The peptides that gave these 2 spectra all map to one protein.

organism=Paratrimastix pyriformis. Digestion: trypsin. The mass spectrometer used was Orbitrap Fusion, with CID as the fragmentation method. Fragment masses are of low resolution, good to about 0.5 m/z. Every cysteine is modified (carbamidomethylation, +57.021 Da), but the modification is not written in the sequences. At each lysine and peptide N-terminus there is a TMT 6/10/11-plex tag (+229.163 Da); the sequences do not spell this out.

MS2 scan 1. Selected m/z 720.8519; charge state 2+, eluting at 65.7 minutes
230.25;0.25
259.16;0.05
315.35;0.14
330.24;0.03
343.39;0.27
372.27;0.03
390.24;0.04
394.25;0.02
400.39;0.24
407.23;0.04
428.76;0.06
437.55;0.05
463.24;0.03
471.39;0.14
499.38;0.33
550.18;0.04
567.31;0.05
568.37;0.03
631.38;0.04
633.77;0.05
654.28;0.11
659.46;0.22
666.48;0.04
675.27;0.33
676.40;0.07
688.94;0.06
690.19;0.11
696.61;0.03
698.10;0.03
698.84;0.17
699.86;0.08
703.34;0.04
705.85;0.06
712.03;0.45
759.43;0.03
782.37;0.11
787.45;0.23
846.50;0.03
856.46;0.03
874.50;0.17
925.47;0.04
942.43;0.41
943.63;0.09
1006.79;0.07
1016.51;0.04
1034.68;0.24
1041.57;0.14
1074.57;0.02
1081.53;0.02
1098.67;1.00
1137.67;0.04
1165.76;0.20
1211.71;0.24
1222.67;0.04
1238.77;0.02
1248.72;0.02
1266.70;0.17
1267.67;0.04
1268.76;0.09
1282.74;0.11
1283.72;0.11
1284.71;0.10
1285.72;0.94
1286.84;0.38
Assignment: LGVCQSCMTR
Certainty: firm, 99%
Runners-up: none
Assignments:
259.16 → y2-NH3
315.35 → a1
343.39 → b1
372.27 → a2
390.24 → y3-NH3
400.39 → b2
407.23 → y3
471.39 → a3
499.38 → b3
567.31 → y4
631.38 → a4
654.28 → y5
659.46 → b4
712.03 → p-H2O^2+
759.43 → a5
782.37 → y6
787.45 → b5
846.50 → a6
856.46 → b6-H2O
874.50 → b6
925.47 → y7-NH3
942.43 → y7
943.63 → y7 M+1
1016.51 → b7-H2O
1034.68 → b7
1041.57 → y8
1081.53 → y9-NH3
1098.67 → y9
1137.67 → a8
1165.76 → b8
1238.77 → a9
1248.72 → b9-H2O
1266.70 → b9
1267.67 → b9 M+1

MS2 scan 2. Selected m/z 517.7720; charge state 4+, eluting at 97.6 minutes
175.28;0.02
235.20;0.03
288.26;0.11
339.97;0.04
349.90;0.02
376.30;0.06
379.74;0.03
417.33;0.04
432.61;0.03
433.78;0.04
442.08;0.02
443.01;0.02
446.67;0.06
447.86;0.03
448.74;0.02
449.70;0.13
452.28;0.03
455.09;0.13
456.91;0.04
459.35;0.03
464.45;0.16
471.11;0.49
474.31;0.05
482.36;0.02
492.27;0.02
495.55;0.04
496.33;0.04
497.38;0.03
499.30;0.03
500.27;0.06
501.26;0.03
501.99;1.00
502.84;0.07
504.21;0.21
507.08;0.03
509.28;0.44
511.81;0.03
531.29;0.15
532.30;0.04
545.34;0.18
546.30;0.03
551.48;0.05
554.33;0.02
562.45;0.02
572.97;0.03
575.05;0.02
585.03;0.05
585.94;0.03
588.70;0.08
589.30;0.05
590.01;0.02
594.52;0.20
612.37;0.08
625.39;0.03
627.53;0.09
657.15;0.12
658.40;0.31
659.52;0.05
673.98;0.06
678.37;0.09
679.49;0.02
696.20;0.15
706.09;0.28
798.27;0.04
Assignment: LMALPHDVM[Oxidation]HFNELR
Certainty: firm, 99%
Runners-up: none
Assignments:
288.26 → y2
417.33 → y3
464.45 → b10^3+
471.11 → y11^3+
474.31 → b2
504.21 → b7^2+
531.29 → y4
532.30 → y4 M+1
545.34 → b3
546.30 → b3 M+1
594.52 → b13^3+
627.53 → b9^2+
657.15 → y10^2+
658.40 → b4
659.52 → b4 M+1
678.37 → y5
679.49 → y5 M+1
696.20 → b10^2+
706.09 → y11^2+

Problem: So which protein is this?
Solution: E3 ubiquitin-protein ligase HERC2 (PAPYR_6903, A0ABQ8UH86).